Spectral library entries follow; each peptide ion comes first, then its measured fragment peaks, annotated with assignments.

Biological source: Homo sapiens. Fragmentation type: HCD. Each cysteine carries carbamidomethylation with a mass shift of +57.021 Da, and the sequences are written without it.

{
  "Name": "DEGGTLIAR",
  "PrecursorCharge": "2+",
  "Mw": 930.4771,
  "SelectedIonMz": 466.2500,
  "mzs": [826.440, 816.451, 798.441, 715.338, 714.340, 703.361, 687.413, 669.404, 630.392, 612.821, 612.312, 611.821, 573.370, 509.300, 508.298, 472.323, 448.232, 442.159, 424.145, 422.202, 414.271, 413.724, 408.549, 408.216, 394.207, 371.240, 359.239, 359.122, 344.144, 342.213, 335.206, 329.181, 327.129, 311.171, 309.118, 306.695, 302.098, 284.087, 283.176, 272.087, 261.155, 254.150, 246.156, 245.076, 229.131, 227.175, 217.082, 216.097, 201.123, 200.055, 199.180, 199.071, 185.056, 182.047, 181.060, 175.119, 172.060, 158.092, 157.060, 154.049, 143.117, 129.102, 120.081, 110.071],
  "intensities": [3, 2, 2, 2, 2, 6, 100, 11, 16, 3, 6, 2, 10, 2, 2, 16, 1, 1, 1, 1, 1, 3, 3, 1, 1, 2, 16, 2, 3, 2, 2, 3, 2, 2, 2, 1, 4, 1, 2, 2, 3, 1, 13, 26, 2, 1, 57, 2, 2, 2, 7, 12, 3, 1, 20, 11, 2, 1, 3, 1, 4, 3, 1, 1],
  "label": ["", "y(8)", "y(8)-H2O", "", "", "", "y(7)", "y(7)-H2O", "y(6)", "", "", "", "y(5)", "", "", "y(4)", "", "b(5)-H2O", "", "", "", "", "", "", "", "", "y(3)", "b(4)", "", "y(3)-NH3", "y(7)-H2O++", "internal-GGTL", "", "", "", "y(6)-H2O++", "b(3)", "b(3)-H2O", "", "", "", "", "y(2)", "b(2)", "y(2)-NH3", "internal-LI", "a(2)", "internal-GGT", "", "", "internal-LI-CO", "", "", "", "", "y(1)", "", "y(1)-NH3", "", "", "", "", "", ""]
}
Probability correct: 90%

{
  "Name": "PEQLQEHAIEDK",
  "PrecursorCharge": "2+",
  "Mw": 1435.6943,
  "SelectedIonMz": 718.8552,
  "mzs": [1339.655, 1210.618, 1193.585, 1082.547, 1046.526, 969.469, 952.438, 951.455, 933.444, 862.410, 856.400, 855.401, 841.404, 725.351, 712.363, 707.349, 692.373, 690.327, 670.329, 655.388, 619.284, 597.292, 579.288, 575.304, 563.268, 504.265, 468.247, 466.203, 451.230, 437.250, 432.244, 431.707, 430.230, 417.710, 391.182, 373.172, 371.156, 355.161, 355.125, 348.167, 327.166, 309.119, 294.145, 262.140, 258.145, 258.109, 244.129, 242.150, 240.135, 240.098, 230.114, 227.103, 226.119, 215.139, 199.108, 197.128, 183.077, 175.119, 173.092, 157.134, 147.113, 136.076, 130.086, 129.102],
  "intensities": [23, 11, 22, 31, 12, 16, 17, 12, 20, 15, 33, 27, 26, 11, 38, 10, 14, 12, 12, 23, 12, 25, 31, 28, 31, 26, 14, 14, 11, 14, 26, 19, 16, 11, 32, 35, 13, 100, 16, 29, 11, 13, 14, 95, 14, 23, 20, 14, 10, 16, 14, 78, 19, 15, 84, 11, 11, 35, 14, 11, 44, 29, 28, 62],
  "label": ["y(11)", "y(10)", "y(10)-NH3", "y(9)", "b(9)", "y(8)", "y(8)-NH3", "y(8)-H2O", "b(8)", "b(7)", "", "", "y(7)", "b(6)", "y(6)", "", "", "", "y(11)++", "", "", "y(10)-NH3++", "", "y(5)", "", "y(4)", "b(4)", "internal-QEHA", "internal-EHAI", "", "", "b(7)++", "", "", "y(3)", "y(3)-H2O", "", "b(3)", "", "", "a(3)", "", "", "y(2)", "", "internal-EQ", "y(2)-H2O", "internal-QL", "", "internal-EQ-H2O", "internal-EQ-CO", "b(2)", "", "", "a(2)", "", "", "", "", "", "y(1)", "", "y(1)-NH3", "y(1)-H2O"]
}
Probability correct: 99%

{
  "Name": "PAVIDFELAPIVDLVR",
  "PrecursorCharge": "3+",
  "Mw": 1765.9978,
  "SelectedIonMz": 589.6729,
  "mzs": [995.619, 967.503, 956.512, 903.504, 885.471, 882.538, 811.503, 794.477, 789.463, 772.387, 754.375, 752.411, 744.392, 714.448, 659.304, 643.346, 639.329, 618.313, 601.367, 575.331, 571.382, 553.365, 538.325, 526.244, 505.230, 502.298, 496.277, 478.266, 462.247, 450.270, 426.236, 425.241, 406.255, 392.147, 387.271, 386.698, 381.250, 354.166, 353.255, 328.185, 325.187, 310.213, 277.118, 268.165, 243.134, 235.108, 229.118, 211.144, 199.181, 197.129, 184.073, 183.149, 175.119, 169.097, 161.117, 147.113, 141.103, 136.076, 133.086, 130.086, 129.102, 120.081, 103.076, 102.055],
  "intensities": [3, 7, 2, 6, 6, 9, 100, 2, 2, 37, 2, 2, 2, 17, 5, 10, 5, 2, 42, 4, 2, 4, 2, 2, 4, 10, 19, 4, 2, 4, 2, 2, 28, 3, 15, 2, 7, 2, 2, 2, 4, 2, 2, 13, 2, 2, 2, 21, 2, 1, 2, 43, 10, 13, 2, 6, 4, 4, 4, 2, 4, 32, 2, 10],
  "label": ["y(9)", "", "b(9)", "", "b(8)", "y(8)", "y(7)", "y(7)-NH3", "", "b(7)", "b(7)-H2O", "", "a(7)", "y(6)", "", "b(6)", "", "", "y(5)", "", "", "", "internal-PIVDL", "", "internal-IDFE", "y(4)", "b(5)", "b(5)-H2O", "", "", "", "internal-PIVD", "y(7)++", "internal-DFE", "y(3)", "", "b(4)", "", "a(4)", "internal-VID", "", "internal-PIV", "internal-FE", "b(3)", "internal-EL", "", "internal-ID", "internal-PI", "", "", "", "internal-PI-CO", "y(1)", "b(2)", "", "", "a(2)", "", "", "", "", "Imm-F", "", "Imm-E"]
}
Probability correct: 99%

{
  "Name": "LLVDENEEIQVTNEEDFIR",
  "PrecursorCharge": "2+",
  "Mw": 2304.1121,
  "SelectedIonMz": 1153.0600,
  "mzs": [2078.917, 1979.882, 1735.809, 1621.769, 1574.769, 1492.734, 1474.714, 1363.683, 1282.635, 1261.750, 1250.600, 1234.566, 1233.584, 1232.589, 1183.590, 1145.560, 1122.542, 1055.524, 1023.472, 1006.453, 957.430, 956.467, 944.439, 942.435, 925.414, 923.416, 922.427, 843.372, 813.400, 808.376, 796.372, 795.394, 731.282, 730.289, 714.328, 699.246, 684.359, 679.340, 667.326, 639.331, 617.203, 570.317, 550.298, 488.158, 486.219, 471.242, 457.230, 441.266, 435.270, 373.135, 359.120, 358.161, 344.143, 328.187, 313.024, 288.203, 245.076, 244.092, 227.175, 215.103, 213.160, 199.180, 175.119, 159.091],
  "intensities": [3, 8, 14, 13, 5, 26, 8, 44, 3, 42, 80, 8, 18, 7, 3, 3, 56, 7, 100, 3, 3, 3, 3, 16, 14, 13, 28, 10, 11, 12, 9, 3, 3, 10, 4, 3, 3, 16, 7, 3, 7, 3, 15, 3, 6, 4, 3, 8, 21, 7, 3, 8, 3, 3, 4, 6, 6, 3, 32, 3, 3, 19, 17, 3],
  "label": ["", "y(16)", "y(14)", "y(13)", "", "y(12)", "y(12)-H2O", "y(11)", "", "", "y(10)", "", "y(10)-NH3", "y(10)-H2O", "b(10)", "", "y(9)", "b(9)", "y(8)", "y(8)-NH3", "", "", "", "b(8)", "b(8)-NH3", "", "y(7)", "", "b(7)", "y(6)", "b(7)-NH3", "b(7)-H2O", "", "", "", "", "b(6)", "y(5)", "b(6)-NH3", "", "", "b(5)", "y(4)", "internal-DENE", "internal-NEEI", "", "internal-LVDE", "b(4)", "y(3)", "internal-ENE", "internal-DEN", "", "internal-VDE", "internal-LVD", "", "y(2)", "internal-DE", "internal-EN", "b(2)", "internal-VD", "internal-LV", "a(2)", "y(1)", ""]
}
Probability correct: 99%